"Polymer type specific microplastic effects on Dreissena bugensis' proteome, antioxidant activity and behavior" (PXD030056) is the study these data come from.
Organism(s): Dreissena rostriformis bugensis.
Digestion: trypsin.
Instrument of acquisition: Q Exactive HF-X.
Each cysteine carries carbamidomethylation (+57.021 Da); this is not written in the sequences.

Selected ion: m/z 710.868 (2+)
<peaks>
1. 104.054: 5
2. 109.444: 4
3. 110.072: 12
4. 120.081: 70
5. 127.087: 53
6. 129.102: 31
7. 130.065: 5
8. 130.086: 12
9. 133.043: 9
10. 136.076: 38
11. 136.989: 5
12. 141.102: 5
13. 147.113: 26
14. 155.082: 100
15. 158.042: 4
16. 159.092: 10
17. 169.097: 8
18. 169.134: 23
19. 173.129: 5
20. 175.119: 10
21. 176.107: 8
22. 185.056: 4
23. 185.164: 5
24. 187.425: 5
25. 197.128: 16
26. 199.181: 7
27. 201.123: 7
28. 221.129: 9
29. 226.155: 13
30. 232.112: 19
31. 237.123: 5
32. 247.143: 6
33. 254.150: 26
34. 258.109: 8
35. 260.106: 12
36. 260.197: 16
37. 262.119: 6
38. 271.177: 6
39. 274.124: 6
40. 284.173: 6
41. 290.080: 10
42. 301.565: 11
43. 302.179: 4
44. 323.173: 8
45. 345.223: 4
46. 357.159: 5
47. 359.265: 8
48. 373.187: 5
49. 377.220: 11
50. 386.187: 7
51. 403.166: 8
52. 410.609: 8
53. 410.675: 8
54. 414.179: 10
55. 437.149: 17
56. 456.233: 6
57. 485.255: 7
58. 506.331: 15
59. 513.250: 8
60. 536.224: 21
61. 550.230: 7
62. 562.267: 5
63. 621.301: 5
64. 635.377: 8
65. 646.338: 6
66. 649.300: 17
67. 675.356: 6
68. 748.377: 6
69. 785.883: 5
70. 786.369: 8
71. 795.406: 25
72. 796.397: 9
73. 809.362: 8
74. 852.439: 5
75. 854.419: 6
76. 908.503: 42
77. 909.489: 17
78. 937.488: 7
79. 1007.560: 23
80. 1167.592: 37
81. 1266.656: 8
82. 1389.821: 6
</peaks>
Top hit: GPVCVICEFVLK (almost certain)
Modified residues: only the fixed ones
Elemental formula: C64H105N15O17S2
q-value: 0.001
Source protein: Pulmonary surfactant-associated protein B (DPMN_026118, A0A9D4LRY6)
Neutral mass: 1419.721 Da
Specificity: one end was not made by the enzyme
Order taken from the database: G1-P2
Fragment assignments:
imm F 120.081
a2+ 127.087
y1-H2O+ 129.102
y1-NH3+ 130.086
imm C(cam) 133.043
y1+ 147.113
b2+ 155.082
int PV-CO 169.134
int PV 197.128
a3+ 226.155
int VC-CO 232.112
int FV 247.143
b3+ 254.150
int VC 260.106
y2+ 260.197
int IC 274.124
int CE 290.080
int PVC 357.159
y3+ 359.265
a4+ 386.187
int ICE 403.166
b4+ 414.179
int CEF 437.149
a5+ 485.255
y4+ 506.331
b5+ 513.250
int ICEF 550.230
y5+ 635.377
b7+ 786.369
y6+ 795.406
y8+ 1007.560
y9+ 1167.592
y10+ 1266.656